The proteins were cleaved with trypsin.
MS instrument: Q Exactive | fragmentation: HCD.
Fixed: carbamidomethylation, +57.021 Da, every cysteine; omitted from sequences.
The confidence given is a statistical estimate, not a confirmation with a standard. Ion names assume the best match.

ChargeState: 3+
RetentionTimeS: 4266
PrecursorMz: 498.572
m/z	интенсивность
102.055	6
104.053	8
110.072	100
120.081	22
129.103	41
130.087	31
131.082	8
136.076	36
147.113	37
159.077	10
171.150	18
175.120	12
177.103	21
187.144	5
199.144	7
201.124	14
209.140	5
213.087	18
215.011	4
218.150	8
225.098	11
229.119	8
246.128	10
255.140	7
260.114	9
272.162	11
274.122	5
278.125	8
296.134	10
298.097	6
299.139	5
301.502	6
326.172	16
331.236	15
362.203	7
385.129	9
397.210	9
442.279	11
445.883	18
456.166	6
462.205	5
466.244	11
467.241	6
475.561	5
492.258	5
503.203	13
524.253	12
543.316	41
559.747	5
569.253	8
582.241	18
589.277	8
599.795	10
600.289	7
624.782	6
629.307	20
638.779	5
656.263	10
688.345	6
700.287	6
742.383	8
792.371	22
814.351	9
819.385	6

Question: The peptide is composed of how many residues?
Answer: Residue count: 13.

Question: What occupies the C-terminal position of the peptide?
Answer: Lysine, symbol K.

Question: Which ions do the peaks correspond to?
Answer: 147.113 = y1 | 218.150 = y2 | 331.236 = y3 | 543.316 = y5 | 272.162 = y5^2 | 599.795 = y10^2 | 445.883 = y11^3 | 159.077 = b2 | 296.134 = b3 | 456.166 = b4 | 569.253 = b5 | 700.287 = b6 | 582.241 = b10^2 | 638.779 = b11^2 | 129.103 = y1-18 | 130.087 = y1-17 | 201.124 = y2-17 | 278.125 = b3-18 | 131.082 = a2 | 213.087 = internal PD | 225.098 = internal SH | 229.119 = internal DL | 246.128 = internal CL-28 | 274.122 = internal CL | 298.097 = internal HC | 326.172 = internal PDL | 385.129 = internal SHC | 397.210 = internal PDLA | 104.053 = Imm-M | 110.072 = Imm-H

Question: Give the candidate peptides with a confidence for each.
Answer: ASHCLMNHPDLAK (confidence 0.99)